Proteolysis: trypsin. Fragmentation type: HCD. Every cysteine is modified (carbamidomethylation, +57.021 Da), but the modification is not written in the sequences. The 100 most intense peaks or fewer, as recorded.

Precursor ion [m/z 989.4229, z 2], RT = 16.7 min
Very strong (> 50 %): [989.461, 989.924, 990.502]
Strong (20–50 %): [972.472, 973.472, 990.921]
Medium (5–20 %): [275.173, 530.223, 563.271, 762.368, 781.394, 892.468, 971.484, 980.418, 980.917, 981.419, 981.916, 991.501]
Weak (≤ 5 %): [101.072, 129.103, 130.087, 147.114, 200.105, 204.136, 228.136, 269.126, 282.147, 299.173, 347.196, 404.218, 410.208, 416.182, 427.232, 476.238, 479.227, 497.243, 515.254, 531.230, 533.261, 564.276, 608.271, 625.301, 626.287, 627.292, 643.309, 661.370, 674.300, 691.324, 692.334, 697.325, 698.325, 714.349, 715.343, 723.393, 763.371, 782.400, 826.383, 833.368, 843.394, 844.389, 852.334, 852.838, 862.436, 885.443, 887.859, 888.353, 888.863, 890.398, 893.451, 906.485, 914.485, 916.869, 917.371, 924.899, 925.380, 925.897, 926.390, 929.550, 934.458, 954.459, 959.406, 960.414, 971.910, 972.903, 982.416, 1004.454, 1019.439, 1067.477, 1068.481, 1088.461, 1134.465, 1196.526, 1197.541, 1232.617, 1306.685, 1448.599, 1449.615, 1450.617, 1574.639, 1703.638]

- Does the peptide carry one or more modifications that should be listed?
  No, none.

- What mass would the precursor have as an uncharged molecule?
  Neutral mass: 1976.831 Da; formula: (m/z − 1.00728) × 2.

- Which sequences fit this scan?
  EREDGKEDEGGNEEEAGK (0.99)

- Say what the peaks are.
  y1 = 147.114, y2 = 204.136, y3 = 275.173, y4 = 404.218, y5 = 533.261, y8 = 833.368, y9 = 890.398, y10 = 1019.439, y11 = 1134.465, y14 = 1448.599, y17++ = 924.899, b4 = 530.223, b6 = 715.343, b7 = 844.389, b8 = 959.406, b9 = 1088.461, b14 = 1574.639, b15 = 1703.638, b15++ = 852.334, b16++ = 887.859, y1-H2O = 129.103, y1-NH3 = 130.087, y5-H2O = 515.254, b2-NH3 = 269.126, b6-H2O = 697.325, b7-H2O = 826.383, parent-H2O++ = 980.418, b4 13C = 531.230, b6-H2O 13C = 698.325, b15++ 13C = 852.838, b8 13C = 960.414, parent-H2O++ 13C = 980.917, parent-H2O++ 13C2 = 981.419, parent-H2O++ 13C3 = 981.916

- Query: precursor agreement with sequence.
  The calculated m/z equals 989.4170; accordingly, the error equals +5.9 ppm.

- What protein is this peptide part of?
  High mobility group nucleosome-binding domain-containing protein 5 (HMGN5, P82970), residues 234 to 251.